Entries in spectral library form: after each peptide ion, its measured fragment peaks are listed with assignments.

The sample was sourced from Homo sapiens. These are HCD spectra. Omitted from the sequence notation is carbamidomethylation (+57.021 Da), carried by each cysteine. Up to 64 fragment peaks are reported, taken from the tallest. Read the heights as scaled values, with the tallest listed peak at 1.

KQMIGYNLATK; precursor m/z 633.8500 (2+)
129.066 0.04
129.102 1.00 [y1-H2O]
130.086 0.09 [y1-NH3]
136.076 0.10 [Y immonium]
147.113 0.19 [y1]
185.165 0.04
197.165 0.04
205.097 0.07
212.139 0.05
215.121 0.05
222.124 0.16
230.150 0.08 [y2-H2O]
239.150 0.29 [b2-H2O]
240.134 0.32 [b2-NH3]
244.165 0.04
248.160 0.35 [y2]
257.161 0.13 [b2]
260.107 0.11 [int QM]
319.198 0.20 [y3]
335.135 0.06 [int GYN]
370.191 0.07 [b3-H2O]
371.174 0.08 [b3-NH3]
373.190 0.07 [int QMI]
388.201 0.13 [b3]
418.210 0.04 [b7^2+]
420.221 0.03
432.281 0.09 [y4]
448.217 0.08 [int IGYN]
473.288 0.06 [a4]
474.232 0.03
484.264 0.04 [b4-NH3]
501.287 0.11 [b4]
519.258 0.06
546.326 0.13 [y5]
551.283 0.03
560.796 0.17 [b10^2+]
561.792 0.07
616.331 0.11
616.828 0.11
620.314 0.04
624.845 0.10 [prec-H2O^2+]
625.336 0.25 [prec-NH3^2+]
646.333 0.08
647.333 0.17
692.349 0.04
709.389 0.11 [y6]
721.370 0.06 [b6]
749.392 0.03
766.409 0.68 [y7]
803.375 0.05
804.391 0.03
818.395 0.05
835.414 0.13 [b7]
856.430 0.03
879.493 0.44 [y8]
948.495 0.07 [b8]
992.522 0.07 [y9-H2O]
1010.533 0.88 [y9]
1019.530 0.11 [b9]
1103.551 0.06 [b10-NH3]
1120.581 0.11 [b10]
1121.569 0.27 [y10-NH3]
1138.591 0.34 [y10]
1149.562 0.03
Assignment confidence: 0.99